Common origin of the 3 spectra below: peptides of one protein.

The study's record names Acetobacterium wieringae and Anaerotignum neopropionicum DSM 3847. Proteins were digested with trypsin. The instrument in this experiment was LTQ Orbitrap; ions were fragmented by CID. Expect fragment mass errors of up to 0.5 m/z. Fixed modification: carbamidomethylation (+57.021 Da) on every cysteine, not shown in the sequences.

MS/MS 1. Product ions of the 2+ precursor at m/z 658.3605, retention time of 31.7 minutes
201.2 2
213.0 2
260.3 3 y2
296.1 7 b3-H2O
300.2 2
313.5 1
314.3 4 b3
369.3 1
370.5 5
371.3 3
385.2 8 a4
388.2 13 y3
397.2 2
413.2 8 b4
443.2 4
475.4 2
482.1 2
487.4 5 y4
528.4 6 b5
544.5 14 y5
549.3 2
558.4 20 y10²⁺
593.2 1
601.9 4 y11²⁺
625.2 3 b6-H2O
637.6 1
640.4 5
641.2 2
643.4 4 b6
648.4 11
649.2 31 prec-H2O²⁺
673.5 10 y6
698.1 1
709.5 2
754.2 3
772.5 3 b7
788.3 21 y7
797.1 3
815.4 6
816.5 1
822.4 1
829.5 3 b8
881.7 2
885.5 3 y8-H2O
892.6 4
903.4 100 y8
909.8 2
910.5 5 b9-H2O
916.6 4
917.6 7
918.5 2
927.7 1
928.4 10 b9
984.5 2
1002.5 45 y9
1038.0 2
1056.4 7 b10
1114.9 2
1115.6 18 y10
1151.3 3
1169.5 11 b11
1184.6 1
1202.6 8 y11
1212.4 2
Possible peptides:
* ISLVDDEGVQLK	secure, 99%

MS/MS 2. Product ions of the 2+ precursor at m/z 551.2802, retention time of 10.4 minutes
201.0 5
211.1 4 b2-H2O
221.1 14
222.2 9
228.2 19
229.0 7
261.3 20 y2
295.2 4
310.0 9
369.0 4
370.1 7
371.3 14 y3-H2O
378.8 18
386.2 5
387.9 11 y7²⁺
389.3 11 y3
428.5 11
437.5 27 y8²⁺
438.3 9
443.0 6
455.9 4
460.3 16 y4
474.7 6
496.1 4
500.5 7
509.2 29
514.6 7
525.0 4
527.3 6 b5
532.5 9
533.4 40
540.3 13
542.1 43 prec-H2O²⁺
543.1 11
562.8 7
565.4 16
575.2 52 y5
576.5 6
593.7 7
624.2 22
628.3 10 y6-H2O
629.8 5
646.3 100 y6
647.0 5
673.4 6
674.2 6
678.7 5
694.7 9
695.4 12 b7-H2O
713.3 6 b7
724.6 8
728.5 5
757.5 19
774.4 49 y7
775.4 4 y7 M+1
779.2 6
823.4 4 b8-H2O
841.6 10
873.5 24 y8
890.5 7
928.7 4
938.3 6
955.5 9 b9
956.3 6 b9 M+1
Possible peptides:
* EVVQADAQNK	secure, 99%

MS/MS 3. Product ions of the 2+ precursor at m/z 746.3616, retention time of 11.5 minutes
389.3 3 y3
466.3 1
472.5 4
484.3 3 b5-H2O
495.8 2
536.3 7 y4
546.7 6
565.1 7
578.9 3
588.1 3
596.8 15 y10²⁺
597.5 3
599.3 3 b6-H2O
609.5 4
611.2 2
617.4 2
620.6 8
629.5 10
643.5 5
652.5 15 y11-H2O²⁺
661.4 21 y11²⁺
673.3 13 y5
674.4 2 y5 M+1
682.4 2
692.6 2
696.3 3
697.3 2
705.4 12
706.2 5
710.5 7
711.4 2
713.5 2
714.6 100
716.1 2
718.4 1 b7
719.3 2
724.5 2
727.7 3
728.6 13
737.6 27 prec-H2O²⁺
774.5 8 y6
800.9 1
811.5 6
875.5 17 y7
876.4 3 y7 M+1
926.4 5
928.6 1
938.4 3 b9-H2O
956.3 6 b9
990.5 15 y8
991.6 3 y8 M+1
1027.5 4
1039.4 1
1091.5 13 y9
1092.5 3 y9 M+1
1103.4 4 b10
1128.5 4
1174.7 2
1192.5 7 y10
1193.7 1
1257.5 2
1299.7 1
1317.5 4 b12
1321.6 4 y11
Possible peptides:
* AVETTDTTHM[+15.9949]TLR	secure, 99%

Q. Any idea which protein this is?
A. Clostridial hydrophobic W (FXB42_07820, A0A5D0WNU2, Acetobacterium wieringae).

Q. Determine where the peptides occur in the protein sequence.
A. ISLVDDEGVQLK (138-149), EVVQADAQNK (578-587), AVETTDTTHMTLR (900-912).

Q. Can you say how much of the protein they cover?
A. 35 out of 1113 residues (3%).